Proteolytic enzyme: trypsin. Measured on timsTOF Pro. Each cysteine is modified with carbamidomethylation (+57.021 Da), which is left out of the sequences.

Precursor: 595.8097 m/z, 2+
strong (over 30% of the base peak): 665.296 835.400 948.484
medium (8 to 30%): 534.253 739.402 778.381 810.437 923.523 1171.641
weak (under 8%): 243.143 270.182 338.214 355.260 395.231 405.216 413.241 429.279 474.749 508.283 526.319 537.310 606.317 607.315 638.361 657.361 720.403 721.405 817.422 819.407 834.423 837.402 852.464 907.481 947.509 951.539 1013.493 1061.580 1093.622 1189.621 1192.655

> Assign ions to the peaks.
y7 = 835.400 | y8 = 948.484 | y5 = 665.296 | y6 = 778.381 | y4 = 534.253 | b4-H2O = 395.231 | y9 = 1061.580 | y8^2+ = 474.749 | b3-H2O = 338.214 | b4 = 413.241 | y3 = 405.216 | b6 = 657.361 | b5 = 526.319

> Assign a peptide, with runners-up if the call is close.
ELIGLMEETR - very strong, 99%